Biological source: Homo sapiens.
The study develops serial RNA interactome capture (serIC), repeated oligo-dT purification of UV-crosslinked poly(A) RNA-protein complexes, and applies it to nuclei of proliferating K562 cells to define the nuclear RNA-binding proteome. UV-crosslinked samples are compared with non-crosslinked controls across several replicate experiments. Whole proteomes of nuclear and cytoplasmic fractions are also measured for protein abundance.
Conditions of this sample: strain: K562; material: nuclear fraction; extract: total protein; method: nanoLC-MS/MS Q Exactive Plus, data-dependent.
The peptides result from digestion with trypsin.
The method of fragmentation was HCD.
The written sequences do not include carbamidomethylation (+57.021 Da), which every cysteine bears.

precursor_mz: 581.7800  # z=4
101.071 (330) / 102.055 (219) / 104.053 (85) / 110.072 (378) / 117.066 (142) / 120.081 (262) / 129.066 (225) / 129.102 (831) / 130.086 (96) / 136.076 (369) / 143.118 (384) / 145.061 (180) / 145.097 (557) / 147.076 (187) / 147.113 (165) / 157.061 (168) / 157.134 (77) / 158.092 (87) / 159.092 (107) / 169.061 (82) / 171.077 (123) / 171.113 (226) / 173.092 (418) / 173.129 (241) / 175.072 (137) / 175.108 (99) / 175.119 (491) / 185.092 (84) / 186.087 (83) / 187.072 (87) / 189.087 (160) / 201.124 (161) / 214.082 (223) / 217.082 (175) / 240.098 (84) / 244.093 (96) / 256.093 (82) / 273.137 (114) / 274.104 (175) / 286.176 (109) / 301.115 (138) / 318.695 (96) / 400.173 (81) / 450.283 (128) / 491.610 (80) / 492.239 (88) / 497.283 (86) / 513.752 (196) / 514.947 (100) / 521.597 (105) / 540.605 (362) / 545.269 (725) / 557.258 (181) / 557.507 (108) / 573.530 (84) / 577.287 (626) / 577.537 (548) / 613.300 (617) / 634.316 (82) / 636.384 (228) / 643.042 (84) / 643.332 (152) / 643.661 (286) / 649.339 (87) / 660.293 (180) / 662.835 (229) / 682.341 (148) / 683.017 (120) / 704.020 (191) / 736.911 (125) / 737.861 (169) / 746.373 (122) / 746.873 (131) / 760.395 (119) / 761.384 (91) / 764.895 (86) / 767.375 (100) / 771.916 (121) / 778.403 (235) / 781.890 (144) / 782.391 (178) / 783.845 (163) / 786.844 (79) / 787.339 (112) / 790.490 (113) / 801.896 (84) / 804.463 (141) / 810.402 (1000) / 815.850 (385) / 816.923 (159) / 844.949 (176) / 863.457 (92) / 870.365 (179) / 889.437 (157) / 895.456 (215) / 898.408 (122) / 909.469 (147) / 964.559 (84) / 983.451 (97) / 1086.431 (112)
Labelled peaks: y1 (175.12), y3 (450.28), y5 (636.38), y5²⁺ (318.70), y9 (964.56), y12²⁺ (682.34), y13²⁺ (746.37), y14²⁺ (781.89), y14³⁺ (521.60), y15²⁺ (810.40), y15³⁺ (540.61), y17²⁺ (895.46), b2 (145.06), y1-NH3 (158.09), y13-NH3²⁺ (737.86), y15-CH4SO²⁺ (778.40), y15-NH3²⁺ (801.90), y17-CH4SO²⁺ (863.46), b3-H2O (214.08), b4-H2O (301.12), a2 (117.07), SEG-H2O internal (256.09), SEG internal (274.10), VSV internal (286.18), Q immonium (101.07), E immonium (102.06), M immonium (104.05), H immonium (110.07), F immonium (120.08), y13²⁺ 13C (746.87), y14²⁺ 13C (782.39)
Peptide: GSSSSEGLGAQM(+15.99)DHAGTVSVFKR - 90%
Modifications: oxidation on M12
Calculated monoisotopic mass: 2323.0863 Da
Error: +2.0 ppm
From protein: Uncharacterized protein C19orf47 (C19orf47, Q8N9M1)
Residues: 394-416
Order not shown by the fragments: G1-S2, S3-E6, G7-L8, M12-H14, A15-V18, S19-V20, F21-K22